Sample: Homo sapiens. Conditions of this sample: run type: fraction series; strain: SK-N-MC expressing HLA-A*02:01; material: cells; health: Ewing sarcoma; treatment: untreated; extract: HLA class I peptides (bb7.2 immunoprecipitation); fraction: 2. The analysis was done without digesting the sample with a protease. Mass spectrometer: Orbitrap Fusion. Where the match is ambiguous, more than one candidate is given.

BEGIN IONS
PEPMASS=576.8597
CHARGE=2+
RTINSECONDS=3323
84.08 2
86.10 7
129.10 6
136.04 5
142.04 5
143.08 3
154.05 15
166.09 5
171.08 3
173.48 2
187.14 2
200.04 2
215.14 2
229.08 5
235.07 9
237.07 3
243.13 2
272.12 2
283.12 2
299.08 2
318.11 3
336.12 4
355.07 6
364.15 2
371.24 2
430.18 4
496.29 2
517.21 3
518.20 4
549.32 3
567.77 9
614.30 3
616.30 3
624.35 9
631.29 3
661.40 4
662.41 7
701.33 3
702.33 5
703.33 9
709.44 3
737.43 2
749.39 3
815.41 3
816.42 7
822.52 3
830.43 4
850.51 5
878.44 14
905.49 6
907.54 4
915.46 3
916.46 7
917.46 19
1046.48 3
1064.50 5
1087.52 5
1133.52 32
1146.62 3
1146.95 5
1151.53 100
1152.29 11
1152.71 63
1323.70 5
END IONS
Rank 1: RIPEQILGKV
Confidence: 90%
Modified residues: none | Molecular formula: C52H93N15O14 | Mass error: +1.9 ppm | Cleavages seen: 5 of 9 | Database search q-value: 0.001 | Taxon: Homo sapiens | Observed mass: 1151.705 Da | Order not shown by the fragments: R1-E4, K9-V10
Peak assignments:
  84.08 K-NH3 immonium
  86.10 L/I immonium
  496.29 b4
  624.35 b5
  709.44 a6
  737.43 b6
  822.52 a7
  850.51 b7
  907.54 b8
  1152.71 p